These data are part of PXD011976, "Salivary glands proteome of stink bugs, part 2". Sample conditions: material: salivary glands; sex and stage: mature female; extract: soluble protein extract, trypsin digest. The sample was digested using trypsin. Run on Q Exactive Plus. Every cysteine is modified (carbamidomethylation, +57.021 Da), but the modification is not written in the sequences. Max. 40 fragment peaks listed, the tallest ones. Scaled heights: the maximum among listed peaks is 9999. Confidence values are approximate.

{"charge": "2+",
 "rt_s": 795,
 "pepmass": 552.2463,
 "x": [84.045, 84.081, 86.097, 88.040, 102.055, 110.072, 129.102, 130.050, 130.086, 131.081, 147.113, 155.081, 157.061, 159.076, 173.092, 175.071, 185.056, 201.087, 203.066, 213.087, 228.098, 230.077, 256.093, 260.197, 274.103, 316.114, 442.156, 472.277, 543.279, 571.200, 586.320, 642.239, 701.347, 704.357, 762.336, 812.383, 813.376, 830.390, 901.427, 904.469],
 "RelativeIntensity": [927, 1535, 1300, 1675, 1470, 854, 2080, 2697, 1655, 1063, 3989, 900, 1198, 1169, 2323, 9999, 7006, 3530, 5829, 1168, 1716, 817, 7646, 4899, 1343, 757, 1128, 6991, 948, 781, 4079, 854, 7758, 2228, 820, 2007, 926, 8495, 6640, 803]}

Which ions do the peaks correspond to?
| m/z | ion |
|---|---|
| 84.045 | Imm-E-H2O |
| 84.081 | Imm-K-NH3 |
| 86.097 | Imm-L/I |
| 88.040 | a1 |
| 102.055 | Imm-E |
| 129.102 | y1-H2O |
| 130.086 | y1-NH3 |
| 131.081 | internal SA-CO |
| 147.113 | y1 |
| 159.076 | internal SA |
| 173.092 | internal AE-CO |
| 175.071 | a2 |
| 185.056 | b2-H2O |
| 201.087 | internal AE |
| 203.066 | b2 |
| 213.087 | internal PD |
| 230.077 | internal DN |
| 256.093 | b3-H2O |
| 260.197 | y2 |
| 274.103 | b3 |
| 316.114 | internal AED |
| 442.156 | internal DNPD |
| 472.277 | y4 |
| 586.320 | y5 |
| 701.347 | y6 |
| 812.383 | y7-H2O |
| 830.390 | y7 |
| 901.427 | y8 |

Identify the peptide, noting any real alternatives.
DSAEDNPDIK
Estimated probability: 0.99
Other possibilities: none in contention

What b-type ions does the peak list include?
b2 and b3.

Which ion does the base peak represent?
Ion a2 is the peak at m/z 175.071: the first 2 residues (DS), charge 1+, minus CO.